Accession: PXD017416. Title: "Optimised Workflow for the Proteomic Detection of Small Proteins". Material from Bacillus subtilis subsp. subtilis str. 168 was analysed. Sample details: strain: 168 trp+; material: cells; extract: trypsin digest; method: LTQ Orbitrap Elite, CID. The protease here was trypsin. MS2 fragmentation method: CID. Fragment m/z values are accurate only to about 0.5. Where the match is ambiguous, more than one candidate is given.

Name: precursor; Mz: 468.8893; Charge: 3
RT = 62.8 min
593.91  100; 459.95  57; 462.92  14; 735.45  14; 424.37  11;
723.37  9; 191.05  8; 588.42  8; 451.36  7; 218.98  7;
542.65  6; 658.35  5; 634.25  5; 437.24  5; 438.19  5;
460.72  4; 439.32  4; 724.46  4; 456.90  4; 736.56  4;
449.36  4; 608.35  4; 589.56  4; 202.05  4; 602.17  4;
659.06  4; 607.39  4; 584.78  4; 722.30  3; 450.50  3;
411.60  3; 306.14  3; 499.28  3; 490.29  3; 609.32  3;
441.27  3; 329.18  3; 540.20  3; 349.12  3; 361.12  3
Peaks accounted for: 361.12 (y3) | 490.29 (y4) | 424.37 (y7^2) | 593.91 (y10^2) | 218.98 (b2) | 306.14 (b3) | 540.20 (b5-H2O) | 191.05 (a2) | 462.92 (precursor-H2O^3)
Potential peptides: {"AFSDHPFLEGER": "90%"}
Modifications: none
Elemental formula: C63H89N17O20
Share of listed intensity explained: 43%
Bond coverage: 5 of 11
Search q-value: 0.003
Source protein: Plipastatin synthase subunit B (ppsB, P39846)